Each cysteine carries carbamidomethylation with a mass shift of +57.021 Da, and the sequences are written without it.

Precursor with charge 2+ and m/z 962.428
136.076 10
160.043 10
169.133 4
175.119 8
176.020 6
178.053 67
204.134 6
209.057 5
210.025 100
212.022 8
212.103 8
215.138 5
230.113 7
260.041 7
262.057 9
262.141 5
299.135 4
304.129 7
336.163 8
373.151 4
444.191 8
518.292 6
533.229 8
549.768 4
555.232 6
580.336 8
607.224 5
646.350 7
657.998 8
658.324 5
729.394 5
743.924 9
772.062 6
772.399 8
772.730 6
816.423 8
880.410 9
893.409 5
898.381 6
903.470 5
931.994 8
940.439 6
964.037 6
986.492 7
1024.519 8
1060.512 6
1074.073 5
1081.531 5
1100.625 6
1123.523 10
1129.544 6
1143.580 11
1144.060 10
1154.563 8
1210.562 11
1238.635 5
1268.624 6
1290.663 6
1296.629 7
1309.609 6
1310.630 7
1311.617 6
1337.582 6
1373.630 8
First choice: ASAASYYSGWSM[Oxidation]GAGSGLGK
Chance of being right: 0.90
Molecular formula: C83H122N22O29S
Calculated mass: 1922.8469 Da
Matched intensity: 18%
Backbone bonds with an ion: 8 of 19
Annotated peaks: y2+ +GK at 204.134 | y6+ at 518.292 | y8+ +GA at 646.350 | y10+ +SM[Oxidation] at 880.410 | y12+ +GW at 1123.523 | y13+ +S at 1210.562 | y14+ +Y at 1373.630 | b3+ +ASA at 230.113 | y10-CH4SO+ at 816.423 | y14-CH4SO+ at 1309.609 | b3-H2O+ at 212.103 | b6-H2O+ at 533.229 | immonium Y at 136.076

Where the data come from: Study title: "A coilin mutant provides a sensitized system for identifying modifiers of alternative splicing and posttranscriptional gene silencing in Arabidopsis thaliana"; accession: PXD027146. The material is from Arabidopsis thaliana. Sample details: strain: Col-0; material: seedlings; time: 2 weeks old. Cleaved with trypsin. Note that the data were acquired on Q Exactive with HCD fragmentation.